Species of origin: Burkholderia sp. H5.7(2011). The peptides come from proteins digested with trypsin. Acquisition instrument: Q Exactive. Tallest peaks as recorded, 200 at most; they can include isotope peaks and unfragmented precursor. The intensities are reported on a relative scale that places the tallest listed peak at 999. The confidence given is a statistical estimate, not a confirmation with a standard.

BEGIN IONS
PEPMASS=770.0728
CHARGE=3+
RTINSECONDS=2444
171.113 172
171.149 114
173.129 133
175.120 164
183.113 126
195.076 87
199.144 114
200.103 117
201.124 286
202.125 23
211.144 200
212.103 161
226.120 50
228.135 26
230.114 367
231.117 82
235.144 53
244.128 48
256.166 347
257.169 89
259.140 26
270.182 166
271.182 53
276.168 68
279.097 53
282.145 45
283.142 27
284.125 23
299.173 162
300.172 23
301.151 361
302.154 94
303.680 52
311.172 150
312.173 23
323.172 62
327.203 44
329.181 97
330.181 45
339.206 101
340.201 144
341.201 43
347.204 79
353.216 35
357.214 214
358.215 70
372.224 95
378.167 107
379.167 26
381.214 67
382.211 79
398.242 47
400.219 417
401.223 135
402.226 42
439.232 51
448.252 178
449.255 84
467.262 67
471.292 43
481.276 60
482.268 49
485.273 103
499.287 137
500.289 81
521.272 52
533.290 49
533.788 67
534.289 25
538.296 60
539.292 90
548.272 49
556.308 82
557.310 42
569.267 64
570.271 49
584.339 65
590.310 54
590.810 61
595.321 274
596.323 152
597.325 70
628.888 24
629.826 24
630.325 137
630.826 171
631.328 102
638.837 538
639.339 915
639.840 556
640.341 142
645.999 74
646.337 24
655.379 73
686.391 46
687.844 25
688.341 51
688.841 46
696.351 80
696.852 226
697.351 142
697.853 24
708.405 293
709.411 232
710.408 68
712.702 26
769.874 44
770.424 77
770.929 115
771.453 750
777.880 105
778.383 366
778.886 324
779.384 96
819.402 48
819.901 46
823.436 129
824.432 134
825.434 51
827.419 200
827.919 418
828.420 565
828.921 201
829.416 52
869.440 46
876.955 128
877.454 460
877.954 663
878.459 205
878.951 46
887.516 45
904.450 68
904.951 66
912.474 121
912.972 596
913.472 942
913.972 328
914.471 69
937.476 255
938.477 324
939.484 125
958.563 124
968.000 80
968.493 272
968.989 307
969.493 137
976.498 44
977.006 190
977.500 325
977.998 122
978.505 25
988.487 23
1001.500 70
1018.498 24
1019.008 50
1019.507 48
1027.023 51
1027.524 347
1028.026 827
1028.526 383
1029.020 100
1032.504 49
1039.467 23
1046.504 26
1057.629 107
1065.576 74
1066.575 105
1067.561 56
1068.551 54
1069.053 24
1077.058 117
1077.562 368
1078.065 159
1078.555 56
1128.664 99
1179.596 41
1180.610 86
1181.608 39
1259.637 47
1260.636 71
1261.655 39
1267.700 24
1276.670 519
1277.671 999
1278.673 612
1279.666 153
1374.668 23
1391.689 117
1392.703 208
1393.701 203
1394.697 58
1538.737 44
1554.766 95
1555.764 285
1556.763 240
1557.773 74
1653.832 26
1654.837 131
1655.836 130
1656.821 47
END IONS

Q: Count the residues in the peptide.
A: It contains 21 residues.

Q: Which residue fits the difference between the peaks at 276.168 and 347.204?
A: The peaks are 71.036 apart, matching alanine (A) with residue mass 71.037.

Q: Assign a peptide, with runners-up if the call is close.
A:
#1 GVVTQAVVYDPNKNDLFTATR: 0.99

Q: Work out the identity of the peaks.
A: 175.120: y1 | 256.166: b3 | 257.169: b3 isotope | 259.140: y2-NH3 | 270.182: internal-AVV | 276.168: y2 | 283.142: internal-TQA-H2O | 299.173: internal-QAV | 301.151: internal-TQA | 302.154: internal-TQA isotope | 311.172: internal-VTQ-H2O | 312.173: internal-VTQ-H2O isotope | 329.181: internal-VTQ | 330.181: y3-NH3 | 339.206: b4-H2O | 340.201: internal-PNK | 341.201: internal-PNK isotope | 347.204: y3 | 357.214: b4 | 358.215: b4 isotope | 378.167: internal-VYD | 379.167: internal-VYD isotope | 398.242: internal-QAVV | 400.219: internal-VTQA | 401.223: internal-VTQA isotope | 402.226: internal-VTQA 2nd isotope | 448.252: y4 | 449.255: y4 isotope | 467.262: b5-H2O | 485.273: b5 | 533.290: y9²⁺ | 538.296: b6-H2O | 556.308: b6 | 557.310: b6 isotope | 569.267: internal-PNKND | 570.271: internal-PNKND isotope | 590.310: y10²⁺ | 590.810: y10²⁺ isotope | 595.321: y5 | 596.323: y5 isotope | 597.325: y5 2nd isotope | 629.826: y11-H2O²⁺ | 630.325: y11-NH3²⁺ | 630.826: y11-NH3²⁺ isotope | 631.328: y11-NH3²⁺ 2nd isotope | 638.837: y11²⁺ | 655.379: b7 | 687.844: y12-NH3²⁺ | 696.351: y12²⁺ | 708.405: y6 | 709.411: y6 isotope | 710.408: y6 2nd isotope | 777.880: y13²⁺ | 823.436: y7 | 824.432: y7 isotope | 825.434: y7 2nd isotope | 827.419: y14²⁺ | 876.955: y15²⁺ | 912.474: y16²⁺ | 937.476: y8 | 976.498: y17²⁺ | 1027.023: y18²⁺ | 1065.576: y9 | 1259.637: y11-NH3 | 1260.636: y11-NH3 isotope | 1276.670: y11 | 1374.668: y12-NH3 | 1391.689: y12 | 1554.766: y13 | 1653.832: y14

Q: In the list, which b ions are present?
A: b3, b4, b5, b6 and b7.